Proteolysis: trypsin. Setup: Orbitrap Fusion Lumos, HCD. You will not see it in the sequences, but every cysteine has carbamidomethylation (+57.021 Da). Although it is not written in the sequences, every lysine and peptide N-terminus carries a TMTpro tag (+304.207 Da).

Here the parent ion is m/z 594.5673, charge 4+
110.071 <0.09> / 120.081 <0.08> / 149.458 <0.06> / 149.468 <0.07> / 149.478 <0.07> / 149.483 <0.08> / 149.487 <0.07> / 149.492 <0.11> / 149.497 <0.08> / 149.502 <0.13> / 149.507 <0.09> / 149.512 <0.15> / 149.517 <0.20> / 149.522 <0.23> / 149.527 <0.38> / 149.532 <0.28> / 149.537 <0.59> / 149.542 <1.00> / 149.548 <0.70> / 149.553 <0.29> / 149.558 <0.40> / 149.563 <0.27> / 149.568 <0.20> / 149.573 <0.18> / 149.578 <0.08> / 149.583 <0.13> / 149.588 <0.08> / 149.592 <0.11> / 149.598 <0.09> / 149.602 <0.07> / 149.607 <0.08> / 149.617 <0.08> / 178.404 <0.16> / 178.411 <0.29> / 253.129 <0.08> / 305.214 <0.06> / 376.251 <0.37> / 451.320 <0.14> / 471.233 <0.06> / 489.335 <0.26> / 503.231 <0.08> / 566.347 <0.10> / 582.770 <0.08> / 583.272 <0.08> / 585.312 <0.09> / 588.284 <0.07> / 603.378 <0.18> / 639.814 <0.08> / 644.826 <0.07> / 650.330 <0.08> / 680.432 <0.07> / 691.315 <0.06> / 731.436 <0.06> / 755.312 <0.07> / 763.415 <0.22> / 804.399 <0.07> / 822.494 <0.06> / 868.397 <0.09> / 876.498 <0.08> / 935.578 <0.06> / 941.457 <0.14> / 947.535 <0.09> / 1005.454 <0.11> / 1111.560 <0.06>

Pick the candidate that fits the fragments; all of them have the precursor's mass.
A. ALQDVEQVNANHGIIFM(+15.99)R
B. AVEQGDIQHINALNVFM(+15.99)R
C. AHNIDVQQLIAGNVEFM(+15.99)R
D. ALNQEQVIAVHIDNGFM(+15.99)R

Option D.

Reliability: 0.99
Peak identities: Imm-H = 110.071; Imm-F = 120.081; tag ion = 305.214; b1 = 376.251; y8-64^2+ = 471.233; b2 = 489.335; y8^2+ = 503.231; y10^2+ = 588.284; b3 = 603.378; y11^2+ = 644.826; y6-64 = 691.315; b4 = 731.436; y6 = 755.312; y7-64 = 804.399; y7 = 868.397; y8-64 = 941.457; y8 = 1005.454; y10-64 = 1111.560